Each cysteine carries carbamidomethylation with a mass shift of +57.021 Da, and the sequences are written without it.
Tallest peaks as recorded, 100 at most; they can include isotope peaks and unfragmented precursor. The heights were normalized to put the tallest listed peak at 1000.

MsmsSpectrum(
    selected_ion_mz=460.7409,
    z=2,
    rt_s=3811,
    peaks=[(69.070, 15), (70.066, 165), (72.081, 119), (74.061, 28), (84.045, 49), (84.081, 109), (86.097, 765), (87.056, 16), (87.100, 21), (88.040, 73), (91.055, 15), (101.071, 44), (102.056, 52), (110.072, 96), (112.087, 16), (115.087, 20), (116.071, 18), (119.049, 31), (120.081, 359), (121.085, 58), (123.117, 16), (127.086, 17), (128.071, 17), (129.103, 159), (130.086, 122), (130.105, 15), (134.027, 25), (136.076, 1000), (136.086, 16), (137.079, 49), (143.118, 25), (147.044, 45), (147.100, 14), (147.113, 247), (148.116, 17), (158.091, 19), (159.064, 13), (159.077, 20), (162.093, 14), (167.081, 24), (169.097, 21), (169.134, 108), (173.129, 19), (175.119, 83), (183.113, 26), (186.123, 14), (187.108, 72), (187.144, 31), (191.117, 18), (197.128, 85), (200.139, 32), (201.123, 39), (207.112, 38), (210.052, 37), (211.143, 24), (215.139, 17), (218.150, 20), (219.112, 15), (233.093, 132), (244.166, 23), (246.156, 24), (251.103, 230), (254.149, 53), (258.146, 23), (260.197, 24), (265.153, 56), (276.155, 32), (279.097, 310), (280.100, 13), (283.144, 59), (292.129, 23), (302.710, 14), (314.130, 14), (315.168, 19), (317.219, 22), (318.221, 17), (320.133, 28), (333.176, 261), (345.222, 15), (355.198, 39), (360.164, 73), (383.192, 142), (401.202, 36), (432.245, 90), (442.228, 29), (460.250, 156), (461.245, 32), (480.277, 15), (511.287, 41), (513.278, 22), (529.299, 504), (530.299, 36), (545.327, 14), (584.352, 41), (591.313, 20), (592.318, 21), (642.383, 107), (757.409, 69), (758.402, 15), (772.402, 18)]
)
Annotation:
  147.113 y1
  276.155 y2
  333.176 y3
  432.245 y4
  529.299 y5
  265.153 y5^2
  642.383 y6
  757.409 y7
  279.097 b2
  129.103 y1-18
  130.086 y1-17
  258.146 y2-18
  315.168 y3-18
  511.287 y5-18
  251.103 a2
  169.134 internal-PV-28
  197.128 internal-PV
  211.143 internal-IP
  254.149 internal-PVG
  383.192 internal-PVGE
  70.066 immonium P
  72.081 immonium V
  84.045 immonium E-18
  84.081 immonium K-17
  86.097 immonium L/I
  88.040 immonium D
  102.056 immonium E
  136.076 immonium Y
  87.100 immonium L/I+i
  130.105 y1-18+i
  137.079 immonium Y+i
  148.116 y1+i
  280.100 b2+i
  530.299 y5+i
Peptide call: YDIPVGEK
How sure: 99%
Mods: none
Calculated mass: 919.4651 Da
Organism: Caenorhabditis elegans
Order not shown by the fragments: none

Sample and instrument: The study covers Caenorhabditis elegans and Homo sapiens. The digest was prepared with trypsin. MS2 spectra: HCD, acquired on Q Exactive HF.